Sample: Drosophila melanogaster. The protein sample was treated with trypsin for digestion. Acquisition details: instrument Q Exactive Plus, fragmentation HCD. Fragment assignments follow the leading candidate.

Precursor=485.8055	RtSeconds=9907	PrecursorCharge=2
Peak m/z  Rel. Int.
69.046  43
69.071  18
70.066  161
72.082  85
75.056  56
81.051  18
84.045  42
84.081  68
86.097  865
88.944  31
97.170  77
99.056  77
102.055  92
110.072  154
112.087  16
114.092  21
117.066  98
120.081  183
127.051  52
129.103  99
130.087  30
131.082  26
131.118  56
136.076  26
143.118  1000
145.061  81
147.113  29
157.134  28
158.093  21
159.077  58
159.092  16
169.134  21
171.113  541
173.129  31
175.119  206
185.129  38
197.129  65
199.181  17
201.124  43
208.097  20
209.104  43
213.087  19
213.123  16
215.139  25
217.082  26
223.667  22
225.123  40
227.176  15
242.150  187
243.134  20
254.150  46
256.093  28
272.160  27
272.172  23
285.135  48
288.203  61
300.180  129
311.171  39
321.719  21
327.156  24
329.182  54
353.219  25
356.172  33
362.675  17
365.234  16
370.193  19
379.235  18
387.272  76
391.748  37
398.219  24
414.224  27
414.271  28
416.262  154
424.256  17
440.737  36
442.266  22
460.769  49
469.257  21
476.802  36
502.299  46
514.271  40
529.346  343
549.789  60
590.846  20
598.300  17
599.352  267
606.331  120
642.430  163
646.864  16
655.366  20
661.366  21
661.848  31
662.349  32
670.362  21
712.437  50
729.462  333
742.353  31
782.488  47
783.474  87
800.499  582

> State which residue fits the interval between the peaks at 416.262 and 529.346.
The gap is 113.084, which matches leucine or isoleucine (L/I), residue mass 113.084.

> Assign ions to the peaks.
y1 +R (175.12), y2 +L (288.20), y3 +Q (416.26), y4 +L (529.35), y5 +L (642.43), y5 2+ (321.72), y6 +S (729.46), y6 2+ (365.23), y7 +A (800.50), b2 +GI (171.11), b3 +A (242.15), b4 +S (329.18), b5 +L (442.27), y1-NH3 (158.09), y6-NH3 (712.44), y7-H2O (782.49), y7-NH3 (783.47), y7-H2O 2+ (391.75), b4-H2O (311.17), b5-H2O (424.26), a2 (143.12), a5 (414.27), precursor-H2O 2+ (476.80), int(AS-CO) (131.08), int(IA-CO) (157.13), int(AS) (159.08), int(SL-CO) (173.13), int(IA) (185.13), int(LL-CO) (199.18), int(SL) (201.12), int(LL) (227.18), int(IAS-H2O) (254.15), int(IAS) (272.16), immonium Q-NH3 (84.05), immonium L/I (86.10), immonium R-NH3 (112.09)

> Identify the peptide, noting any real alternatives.
1) GIASLLQLR, 99%
Another precursor seems to contribute: GSELFHAIPDLVR, charge 3, m/z 485.26; its peaks: b2 (145.06), y3 (387.27), y4 (502.30), y5 (599.35), b7 (742.35)